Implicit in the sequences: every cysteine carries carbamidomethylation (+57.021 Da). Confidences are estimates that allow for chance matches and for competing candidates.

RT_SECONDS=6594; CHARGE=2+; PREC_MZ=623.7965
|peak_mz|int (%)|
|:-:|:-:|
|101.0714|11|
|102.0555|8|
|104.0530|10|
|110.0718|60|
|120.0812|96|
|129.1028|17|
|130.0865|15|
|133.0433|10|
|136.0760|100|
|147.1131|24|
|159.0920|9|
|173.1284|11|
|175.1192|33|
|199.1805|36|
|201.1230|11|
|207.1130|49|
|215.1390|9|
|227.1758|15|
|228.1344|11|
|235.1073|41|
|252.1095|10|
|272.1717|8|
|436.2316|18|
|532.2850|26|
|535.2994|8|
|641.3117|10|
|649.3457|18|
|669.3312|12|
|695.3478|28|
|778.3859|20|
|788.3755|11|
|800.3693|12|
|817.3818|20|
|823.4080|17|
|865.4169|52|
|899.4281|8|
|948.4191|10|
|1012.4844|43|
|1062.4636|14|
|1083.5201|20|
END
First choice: YAFSENVFNR (confident)
Matched intensity: 54%; Bonds covered: 8 of 9; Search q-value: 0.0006; Order not fixed by the main ion series: F8-N9
Assignments:
* 102.0555 = imm. E
* 120.0812 = imm. F
* 136.0760 = imm. Y
* 175.1192 = y1
* 207.1130 = a2
* 235.1073 = b2
* 436.2316 = y3
* 535.2994 = y4
* 649.3457 = y5
* 778.3859 = y6
* 865.4169 = y7
* 1012.4844 = y8
* 1083.5201 = y9

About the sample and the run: The sample: organism: Gallus gallus; fraction: high-pH fraction 7. Digestion protease: trypsin. Mass spectrometer Q Exactive, fragmentation HCD.